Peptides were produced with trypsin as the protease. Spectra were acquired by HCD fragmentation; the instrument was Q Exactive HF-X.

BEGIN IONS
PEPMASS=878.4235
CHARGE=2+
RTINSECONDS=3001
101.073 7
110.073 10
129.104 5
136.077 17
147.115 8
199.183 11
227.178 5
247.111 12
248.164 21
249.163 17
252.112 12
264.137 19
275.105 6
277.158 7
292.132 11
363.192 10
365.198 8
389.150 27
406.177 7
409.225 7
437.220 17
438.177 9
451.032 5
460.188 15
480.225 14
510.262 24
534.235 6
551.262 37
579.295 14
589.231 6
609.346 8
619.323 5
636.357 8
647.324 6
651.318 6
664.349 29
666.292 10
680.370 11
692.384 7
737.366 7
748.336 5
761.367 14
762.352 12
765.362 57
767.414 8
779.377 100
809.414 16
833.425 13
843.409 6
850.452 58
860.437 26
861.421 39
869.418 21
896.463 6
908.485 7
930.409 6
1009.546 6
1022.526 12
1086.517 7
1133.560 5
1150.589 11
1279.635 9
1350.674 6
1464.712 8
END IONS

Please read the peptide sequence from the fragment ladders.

Precursor: m/z 878.4235; charge: 2+; neutral mass: 1754.832 Da.

Reading from the C-terminal end, the y series starts at water plus a proton (19.018):
y1 147.115: +128.097 = K
y2 248.164: +101.049 = T
y3 363.192: +115.028 = D
y4 510.262: +147.070 = F
y6 680.370: +170.108 = possibly A + V, or G + L/I (order not shown)
y7 809.414: +129.044 = E
y8 908.485: +99.071 = V
y9 1022.526: +114.041 = N
y10 1150.589: +128.063 = Q
y11 1279.635: +129.046 = E
y12 1350.674: +71.039 = A
y13 1464.712: +114.038 = N
Step from the final y ion to the whole peptide (MH+): 291.13 = possibly Q + Y (order not shown)

b ladder as read from the N-terminus, with a proton (1.007) as the base:
b2 292.132: +291.125 = possibly Q + Y (order not shown)
b3 406.177: +114.045 = N

These singly charged ions give only part of the sequence: <291.125>NAEQNVE<170.108>FDTK.

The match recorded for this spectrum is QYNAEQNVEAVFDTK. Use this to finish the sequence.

Gap 291.125 -> QY (291.122)
Gap 170.108 -> AV (170.106)
Its calculated mass is 1754.811 Da, and the precursor gives 1754.832.

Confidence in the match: 99%
Fragment annotation:
mz,ion
389.15,b3-NH3
510.26,y4
869.42,parent-H2O^2
248.16,y2
264.14,a2
136.08,Imm-Y
809.41,y7
460.19,b4-NH3
1022.53,y9
680.37,y6
292.13,b2
1150.59,y10
363.19,y3
1279.64,y11
1464.71,y13
147.12,y1
908.49,y8
406.18,b3
101.07,a1
275.11,b2-NH3
1350.67,y12
930.41,b8-NH3
589.23,b5-NH3
1133.56,y10-NH3
129.10,y1-H2O